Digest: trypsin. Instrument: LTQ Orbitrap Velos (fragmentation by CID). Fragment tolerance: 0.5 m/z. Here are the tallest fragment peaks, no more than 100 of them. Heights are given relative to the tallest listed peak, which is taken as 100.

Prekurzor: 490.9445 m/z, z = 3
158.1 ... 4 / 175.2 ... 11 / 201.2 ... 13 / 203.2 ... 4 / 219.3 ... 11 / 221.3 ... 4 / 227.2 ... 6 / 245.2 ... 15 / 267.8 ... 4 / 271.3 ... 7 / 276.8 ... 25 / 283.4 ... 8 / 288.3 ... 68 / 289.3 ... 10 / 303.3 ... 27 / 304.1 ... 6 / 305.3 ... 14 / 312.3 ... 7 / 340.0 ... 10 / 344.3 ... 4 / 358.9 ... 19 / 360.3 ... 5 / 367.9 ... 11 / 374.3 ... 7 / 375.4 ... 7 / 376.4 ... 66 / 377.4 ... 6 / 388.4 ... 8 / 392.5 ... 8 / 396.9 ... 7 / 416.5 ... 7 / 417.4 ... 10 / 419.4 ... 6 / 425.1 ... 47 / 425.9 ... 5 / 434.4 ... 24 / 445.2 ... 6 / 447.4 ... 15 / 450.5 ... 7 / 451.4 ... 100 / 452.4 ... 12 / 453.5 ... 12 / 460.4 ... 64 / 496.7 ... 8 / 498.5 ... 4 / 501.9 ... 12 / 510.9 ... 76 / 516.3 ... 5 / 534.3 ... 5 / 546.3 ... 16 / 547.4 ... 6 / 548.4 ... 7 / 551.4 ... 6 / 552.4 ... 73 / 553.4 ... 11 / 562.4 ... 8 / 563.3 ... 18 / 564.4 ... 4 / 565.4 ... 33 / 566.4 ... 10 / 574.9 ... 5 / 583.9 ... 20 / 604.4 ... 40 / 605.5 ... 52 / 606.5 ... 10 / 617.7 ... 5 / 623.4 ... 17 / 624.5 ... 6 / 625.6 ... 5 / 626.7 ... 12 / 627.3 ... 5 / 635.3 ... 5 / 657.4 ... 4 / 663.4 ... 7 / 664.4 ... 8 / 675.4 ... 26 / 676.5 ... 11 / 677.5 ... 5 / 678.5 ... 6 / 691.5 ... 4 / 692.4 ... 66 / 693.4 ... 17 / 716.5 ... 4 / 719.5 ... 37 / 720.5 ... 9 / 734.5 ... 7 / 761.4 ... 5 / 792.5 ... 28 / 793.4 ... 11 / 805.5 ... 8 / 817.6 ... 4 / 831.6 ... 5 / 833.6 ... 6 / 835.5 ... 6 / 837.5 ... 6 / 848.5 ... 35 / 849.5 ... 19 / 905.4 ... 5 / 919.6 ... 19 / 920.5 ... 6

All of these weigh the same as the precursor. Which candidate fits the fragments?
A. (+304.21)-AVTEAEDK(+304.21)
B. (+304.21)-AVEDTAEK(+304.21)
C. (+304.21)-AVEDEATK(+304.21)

Choice C ((+304.21)-AVEDEATK(+304.21)). Matched b and y ions by option: 7 for A, 7 for B and 13 for C.

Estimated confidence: near certain, 99%
Annotation:
* 276.8 = y2 2+
* 367.9 = y4-H2O 2+
* 376.4 = b1
* 377.4 = b1 13C
* 425.1 = b5 2+
* 434.4 = y5 2+ or y1-NH3
* 447.4 = a2
* 451.4 = y1
* 452.4 = y1 13C
* 460.4 = b6 2+
* 501.9 = b7-H2O 2+
* 510.9 = b7 2+
* 548.4 = y7 2+
* 552.4 = y2
* 553.4 = y2 13C
* 604.4 = b3
* 605.5 = y3-H2O
* 623.4 = y3
* 624.5 = y3 13C
* 719.5 = b4
* 720.5 = b4 13C
* 848.5 = b5
* 849.5 = b5 13C
* 919.6 = b6
* 920.5 = b6 13C